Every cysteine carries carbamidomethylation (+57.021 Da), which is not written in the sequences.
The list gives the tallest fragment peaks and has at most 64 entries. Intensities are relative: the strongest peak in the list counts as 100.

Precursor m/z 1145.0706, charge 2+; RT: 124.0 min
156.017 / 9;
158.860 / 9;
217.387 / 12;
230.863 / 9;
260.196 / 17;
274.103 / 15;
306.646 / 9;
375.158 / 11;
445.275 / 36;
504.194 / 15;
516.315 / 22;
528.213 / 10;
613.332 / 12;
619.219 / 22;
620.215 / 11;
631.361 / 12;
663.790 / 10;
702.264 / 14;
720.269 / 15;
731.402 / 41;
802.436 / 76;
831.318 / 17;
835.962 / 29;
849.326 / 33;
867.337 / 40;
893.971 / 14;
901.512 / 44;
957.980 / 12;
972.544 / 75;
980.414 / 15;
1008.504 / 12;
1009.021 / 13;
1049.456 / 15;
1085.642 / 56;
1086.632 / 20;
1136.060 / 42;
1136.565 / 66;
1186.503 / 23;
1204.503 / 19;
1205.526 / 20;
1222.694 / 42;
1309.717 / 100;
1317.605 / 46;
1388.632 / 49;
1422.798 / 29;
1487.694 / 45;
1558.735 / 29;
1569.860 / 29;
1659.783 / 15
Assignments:
* 260.196 = y2
* 445.275 = y4
* 516.315 = y5
* 731.402 = y7
* 802.436 = y8
* 901.512 = y9
* 972.544 = y10
* 1085.642 = y11
* 1222.694 = y12
* 1309.717 = y13
* 1422.798 = y14
* 1569.860 = y15
* 835.962 = y16^2
* 1008.504 = y19^2
* 274.103 = b3
* 375.158 = b4
* 504.194 = b5
* 619.219 = b6
* 720.269 = b7
* 867.337 = b8
* 980.414 = b9
* 1204.503 = b11
* 1317.605 = b12
* 1388.632 = b13
* 1487.694 = b14
* 1558.735 = b15
* 1659.783 = b16
* 613.332 = y6-NH3
* 702.264 = b7-H2O
* 849.326 = b8-H2O
* 1049.456 = b10-H2O
* 1186.503 = b11-H2O
* 1136.060 = p-H2O^2
* 1136.565 = p-NH3^2
Best candidate: SGETEDTFISHLAVATNAGQIK
Reliability: secure, 99%
Calculated monoisotopic mass: 2288.1285 Da
Mass error: -0.8 ppm
Protein match: Enolase (eno, O66778)
Protein positions: 365-386
Protein's organism: Aquifex aeolicus
Order not fixed by the main ion series: S1-E3, G19-Q20, I21-K22

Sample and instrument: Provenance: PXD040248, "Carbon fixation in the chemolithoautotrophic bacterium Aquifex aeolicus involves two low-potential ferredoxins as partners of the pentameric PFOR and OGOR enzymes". The sample was sourced from Aquifex aeolicus. Conditions of this sample: strain: VF5; material: cells; medium: SME mineral medium with thiosulfate under H2/CO2; time: late exponential phase; extract: total protein extract (5% SDS), S-Trap digestion. Proteins were proteolysed with trypsin. The instrument in this experiment was Q Exactive; ions were fragmented by HCD.